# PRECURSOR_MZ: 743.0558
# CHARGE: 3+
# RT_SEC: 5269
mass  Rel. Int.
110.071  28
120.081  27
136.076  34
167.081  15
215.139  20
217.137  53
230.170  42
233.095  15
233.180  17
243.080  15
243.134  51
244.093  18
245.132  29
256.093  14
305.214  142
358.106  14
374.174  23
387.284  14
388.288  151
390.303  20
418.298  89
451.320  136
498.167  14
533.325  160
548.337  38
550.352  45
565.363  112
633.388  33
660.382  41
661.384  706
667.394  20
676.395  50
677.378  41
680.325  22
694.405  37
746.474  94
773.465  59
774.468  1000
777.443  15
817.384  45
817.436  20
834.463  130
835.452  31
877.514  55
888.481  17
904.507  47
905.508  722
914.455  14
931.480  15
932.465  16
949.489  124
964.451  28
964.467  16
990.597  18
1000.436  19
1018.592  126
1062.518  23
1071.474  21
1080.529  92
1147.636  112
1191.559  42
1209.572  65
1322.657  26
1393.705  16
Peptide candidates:
#1 [+304.2071]-IDQLMIEMDGT[-18.0106]ENK[+304.2071] | probable
PTMs: a TMTpro tag on the N-terminus, dehydration on T11 and a TMTpro tag on K14
Molecular formula: C83[13C]14H161N19[15N]4O31S2
Share of listed intensity explained: 85%
Bond coverage: 13 of 13
Order taken from the database: none
Matched peaks:
451.320 → y1 +K[+304.2071]
565.363 → y2 +N
694.405 → y3 +E
777.443 → y4 +T[-18.0106]
834.463 → y5 +G
949.489 → y6 +D
1080.529 → y7 +M
1209.572 → y8 +E
1322.657 → y9 +I
418.298 → b1 +[+304.2071]-I
533.325 → b2 +D
661.384 → b3 +Q
774.468 → b4 +L
905.508 → b5 +M
1018.592 → b6 +I
1147.636 → b7 +E
1393.705 → b9 +MD
548.337 → y2-NH3
676.395 → y3-H2O
677.378 → y3-NH3
817.436 → y5-NH3
931.480 → y6-H2O
932.465 → y6-NH3
1062.518 → y7-H2O
1191.559 → y8-H2O
888.481 → b5-NH3
390.303 → a1
633.388 → a3
746.474 → a4
877.514 → a5
990.597 → a6
215.139 → int IE-CO
217.137 → int LM-CO
243.134 → int IE
244.093 → int DQ
245.132 → int LM
256.093 → int DGT[-18.0106]
374.174 → int MIE
305.214 → tag ion

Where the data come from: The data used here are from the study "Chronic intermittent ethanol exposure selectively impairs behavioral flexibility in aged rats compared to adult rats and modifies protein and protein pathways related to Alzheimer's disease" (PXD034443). The sample was taken from Rattus norvegicus. Conditions of this sample: material: hippocampus; time: young adult (8 weeks old at start); tmt mix: ethanol gavage and water gavage rats; fraction: 24. enzyme=trypsin. Acquired on Q Exactive HF.